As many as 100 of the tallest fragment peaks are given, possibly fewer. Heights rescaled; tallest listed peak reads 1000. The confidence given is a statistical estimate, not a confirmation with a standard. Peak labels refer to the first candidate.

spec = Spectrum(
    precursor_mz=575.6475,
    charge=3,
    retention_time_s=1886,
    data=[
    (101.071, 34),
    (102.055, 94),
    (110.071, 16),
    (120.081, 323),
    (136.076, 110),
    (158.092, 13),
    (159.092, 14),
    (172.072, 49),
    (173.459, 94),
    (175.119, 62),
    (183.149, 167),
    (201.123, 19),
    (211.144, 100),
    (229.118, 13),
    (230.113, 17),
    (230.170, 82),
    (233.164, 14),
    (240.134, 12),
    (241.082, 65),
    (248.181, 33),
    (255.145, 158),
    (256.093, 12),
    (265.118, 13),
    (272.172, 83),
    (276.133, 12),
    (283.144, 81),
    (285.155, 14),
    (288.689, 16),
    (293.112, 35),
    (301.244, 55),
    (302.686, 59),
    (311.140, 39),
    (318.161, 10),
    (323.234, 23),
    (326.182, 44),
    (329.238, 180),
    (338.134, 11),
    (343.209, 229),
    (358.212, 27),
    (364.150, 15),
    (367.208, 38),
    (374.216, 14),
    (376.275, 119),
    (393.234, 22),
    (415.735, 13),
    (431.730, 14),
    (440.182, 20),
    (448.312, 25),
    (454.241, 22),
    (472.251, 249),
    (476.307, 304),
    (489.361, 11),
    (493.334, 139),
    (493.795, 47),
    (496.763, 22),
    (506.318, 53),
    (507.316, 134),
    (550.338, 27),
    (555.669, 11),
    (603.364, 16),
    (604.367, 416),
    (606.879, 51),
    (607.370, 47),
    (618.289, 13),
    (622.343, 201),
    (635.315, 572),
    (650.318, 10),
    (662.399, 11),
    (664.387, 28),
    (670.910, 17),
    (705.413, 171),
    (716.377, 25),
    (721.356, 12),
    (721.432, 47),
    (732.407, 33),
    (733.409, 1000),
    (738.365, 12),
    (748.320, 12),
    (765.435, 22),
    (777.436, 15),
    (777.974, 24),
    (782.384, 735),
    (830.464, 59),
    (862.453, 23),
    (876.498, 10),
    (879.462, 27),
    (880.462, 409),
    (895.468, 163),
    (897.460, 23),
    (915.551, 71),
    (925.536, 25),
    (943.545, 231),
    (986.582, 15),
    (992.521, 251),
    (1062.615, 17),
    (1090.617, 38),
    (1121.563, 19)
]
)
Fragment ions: 101.071 -> imm. Q | 102.055 -> imm. E | 120.081 -> imm. F | 136.076 -> imm. Y | 158.092 -> y1-NH3 | 175.119 -> y1 | 183.149 -> internal-PL-CO | 211.144 -> internal-PL | 230.170 -> cleaved tag | 255.145 -> y2-NH3 | 265.118 -> internal-YE-CO | 272.172 -> y2 | 276.133 -> internal-FQ | 283.144 -> internal-FY-CO | 293.112 -> internal-YE | 301.244 -> a1 | 311.140 -> internal-FY | 318.161 -> y5++ | 326.182 -> y3-NH3 | 329.238 -> b1 | 343.209 -> y3 | 358.212 -> internal-PLF | 364.150 -> internal-YEA | 440.182 -> internal-FYE | 448.312 -> a2 | 454.241 -> y4-H2O | 472.251 -> y4 | 476.307 -> b2 | 496.763 -> y8++ | 604.367 -> b3 | 618.289 -> y5-NH3 | 635.315 -> y5 | 650.318 -> internal-PLFYE | 705.413 -> a4 | 716.377 -> b4-NH3 | 721.356 -> internal-PLFYEA | 733.409 -> b4 | 782.384 -> y6 | 830.464 -> b5 | 895.468 -> y7 | 915.551 -> a6 | 925.536 -> b6-H2O | 943.545 -> b6 | 992.521 -> y8 | 1062.615 -> a7 | 1090.617 -> b7 | 1121.563 -> y9
Proposed peptides:
* [TMT6plex]-VFQEPLFYEAPR: very high
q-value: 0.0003; Protein's organism: Homo sapiens

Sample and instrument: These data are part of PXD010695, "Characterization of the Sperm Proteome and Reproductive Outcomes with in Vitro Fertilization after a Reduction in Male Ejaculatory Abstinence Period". Organism of origin: Homo sapiens. Sample conditions: material: sperm from semen; clinical group: normal. Proteolysis: trypsin. Instrument and fragmentation method: Orbitrap Fusion, HCD.